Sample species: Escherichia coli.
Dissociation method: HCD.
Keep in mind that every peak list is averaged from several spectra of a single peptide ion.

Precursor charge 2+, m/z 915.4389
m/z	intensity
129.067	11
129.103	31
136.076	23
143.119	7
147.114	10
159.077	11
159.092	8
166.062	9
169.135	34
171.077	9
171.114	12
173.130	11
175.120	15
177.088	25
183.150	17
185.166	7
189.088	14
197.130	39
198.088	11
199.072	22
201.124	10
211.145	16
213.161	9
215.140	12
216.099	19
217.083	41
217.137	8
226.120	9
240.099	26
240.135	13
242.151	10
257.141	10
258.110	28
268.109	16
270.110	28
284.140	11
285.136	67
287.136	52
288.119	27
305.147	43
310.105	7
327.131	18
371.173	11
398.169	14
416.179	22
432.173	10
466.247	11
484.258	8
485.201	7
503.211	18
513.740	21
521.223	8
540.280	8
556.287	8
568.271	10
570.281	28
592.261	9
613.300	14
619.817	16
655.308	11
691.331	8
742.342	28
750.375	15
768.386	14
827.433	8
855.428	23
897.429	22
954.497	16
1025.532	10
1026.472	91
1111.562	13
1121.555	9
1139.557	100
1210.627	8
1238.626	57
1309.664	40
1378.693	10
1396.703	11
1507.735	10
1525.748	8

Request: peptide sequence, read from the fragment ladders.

The neutral mass calculated from the precursor m/z 915.4389 and charge 2+ is 1828.863 Da.

y ions in order from the C-terminus, measured from water plus a proton (19.018):
y2 177.088: +158.070 = a gap that fits A + S, or G + T (order open)
y3 305.147: +128.059 = Q
y5 521.223: +216.076 = a gap that fits C + L/I, or D + T, or E + S (order open)
y6 592.261: +71.038 = A
y7 691.331: +99.070 = V
The whole peptide (MH+) lies 1138.54 above the last y ion, matching unidentified residues

b-ion series, N-terminus onward, starting at 1.007 (a proton):
b2 285.136: +284.129 = a gap that fits F + H (order open)
b4 568.271: +283.135 = a gap that fits P + W (order open)
b5 655.308: +87.037 = S
b6 768.386: +113.078 = L/I
b7 897.429: +129.043 = E
b8 1026.472: +129.043 = E
b9 1139.557: +113.085 = L/I
b10 1238.626: +99.069 = V
b11 1309.664: +71.038 = A
b12 1396.703: +87.039 = S
b13 1525.748: +129.045 = E
The gap from the last b ion to the whole peptide (MH+, less water) is 286.11, which corresponds to unidentified residues

Result: [284.129][283.135]SLEELVASEQ[158.070], incomplete where a mass is shown. Read L as L or I.

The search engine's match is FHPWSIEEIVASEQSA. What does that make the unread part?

284.129 Da is FH, whose residues add up to 284.127.
283.135 Da is PW, whose residues add up to 283.132.
158.070 Da is SA, whose residues add up to 158.069.
Whole peptide: calculated 1828.863 Da, measured 1828.863.

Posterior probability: 0.99
Peaks accounted for:
- 177.088: y2
- 305.147: y3
- 521.223: y5
- 592.261: y6
- 691.331: y7
- 285.136: b2
- 568.271: b4
- 655.308: b5
- 768.386: b6
- 897.429: b7
- 1026.472: b8
- 513.740: b8²⁺
- 1139.557: b9
- 570.281: b9²⁺
- 1238.626: b10
- 619.817: b10²⁺
- 1309.664: b11
- 1396.703: b12
- 1525.748: b13
- 159.077: y2-H2O
- 287.136: y3-H2O
- 288.119: y3-NH3
- 416.179: y4-H2O
- 503.211: y5-H2O
- 750.375: b6-H2O
- 1121.555: b9-H2O
- 1378.693: b12-H2O
- 1507.735: b13-H2O
- 257.141: a2
- 540.280: a4
- 1111.562: a9
- 1210.627: a10
- 143.119: int VA-CO
- 171.114: int VA
- 173.130: int SI-CO
- 185.166: int IV-CO
- 189.088: int SE-CO
- 198.088: int QS-H2O
- 199.072: int SE-H2O
- 201.124: int SI
- 213.161: int IV
- 216.099: int QS
- 217.083: int SE
- 240.099: int EQ-H2O
- 258.110: int EQ
- 284.140: int PW
- 371.173: int PWS
- 432.173: int SEQS
- 484.258: int PWSI
- 613.300: int PWSIE
- 742.342: int PWSIEE
- 159.092: immonium W